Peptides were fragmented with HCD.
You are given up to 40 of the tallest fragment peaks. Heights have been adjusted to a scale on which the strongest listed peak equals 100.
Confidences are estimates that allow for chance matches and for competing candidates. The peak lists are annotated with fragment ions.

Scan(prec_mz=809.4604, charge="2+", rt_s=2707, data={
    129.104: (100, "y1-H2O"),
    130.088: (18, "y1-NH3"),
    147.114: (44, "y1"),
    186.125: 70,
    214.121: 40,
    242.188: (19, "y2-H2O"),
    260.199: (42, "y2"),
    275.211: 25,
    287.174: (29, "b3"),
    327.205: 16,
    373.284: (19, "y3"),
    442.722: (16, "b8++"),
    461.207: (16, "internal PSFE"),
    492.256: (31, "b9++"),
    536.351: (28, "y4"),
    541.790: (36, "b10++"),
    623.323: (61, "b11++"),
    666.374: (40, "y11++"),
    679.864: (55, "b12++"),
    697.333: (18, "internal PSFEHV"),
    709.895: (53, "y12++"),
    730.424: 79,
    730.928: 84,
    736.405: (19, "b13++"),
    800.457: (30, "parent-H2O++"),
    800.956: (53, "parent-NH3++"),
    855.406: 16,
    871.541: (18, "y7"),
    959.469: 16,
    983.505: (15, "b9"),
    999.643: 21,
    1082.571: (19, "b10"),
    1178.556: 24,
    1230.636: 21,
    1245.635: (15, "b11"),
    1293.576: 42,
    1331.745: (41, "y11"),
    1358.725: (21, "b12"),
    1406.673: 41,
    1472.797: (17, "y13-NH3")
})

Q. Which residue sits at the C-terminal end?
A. It is lysine (K).

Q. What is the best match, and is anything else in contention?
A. KASPSFEHVVYLLK
Confidence: 99%